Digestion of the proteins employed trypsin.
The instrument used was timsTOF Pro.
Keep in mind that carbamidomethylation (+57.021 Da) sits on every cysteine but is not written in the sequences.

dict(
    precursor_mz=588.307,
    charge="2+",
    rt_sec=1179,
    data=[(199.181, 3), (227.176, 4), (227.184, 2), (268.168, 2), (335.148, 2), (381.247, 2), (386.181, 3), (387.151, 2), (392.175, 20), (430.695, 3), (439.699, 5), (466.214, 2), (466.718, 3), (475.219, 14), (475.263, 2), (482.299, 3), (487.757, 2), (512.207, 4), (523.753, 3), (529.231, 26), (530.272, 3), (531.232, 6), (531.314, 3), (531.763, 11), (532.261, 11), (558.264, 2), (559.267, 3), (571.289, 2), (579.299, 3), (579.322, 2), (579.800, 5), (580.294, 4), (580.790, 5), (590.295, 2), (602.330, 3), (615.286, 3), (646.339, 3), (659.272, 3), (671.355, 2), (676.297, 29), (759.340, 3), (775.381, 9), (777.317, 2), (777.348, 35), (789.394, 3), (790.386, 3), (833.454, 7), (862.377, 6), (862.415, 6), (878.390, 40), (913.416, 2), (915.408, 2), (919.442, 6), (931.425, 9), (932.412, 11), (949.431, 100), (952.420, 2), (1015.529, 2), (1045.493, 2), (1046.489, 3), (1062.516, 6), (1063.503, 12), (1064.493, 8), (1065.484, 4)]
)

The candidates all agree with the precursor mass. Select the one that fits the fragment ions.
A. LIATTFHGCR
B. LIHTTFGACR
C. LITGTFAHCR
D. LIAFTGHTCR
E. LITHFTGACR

Pick A, LIATTFHGCR. b and y ion matches: 12 for A, 6 for B, 6 for C, 8 for D and 6 for E.

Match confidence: 99%
Matched peaks: a2 at 199.181, b2 at 227.176, y2 at 335.148, b4-18 at 381.247, TFH internal at 386.181, y3 at 392.175, y7-18^2+ at 430.695, y7^2+ at 439.699, y8-18^2+ at 466.214, y8^2+ at 475.219, b5-18 at 482.299, y4-17 at 512.207, y4 at 529.231, y9^2+ at 531.763, y9^2+ isotope at 532.261, precursor-18^2+ at 579.299, y5-17 at 659.272, y5 at 676.297, y6-18 at 759.340, y6 at 777.348, y7 at 878.390, y8-18 at 931.425, y8-17 at 932.412, y8 at 949.431, y9-17 at 1045.493, y9-17 isotope at 1046.489, y9 at 1062.516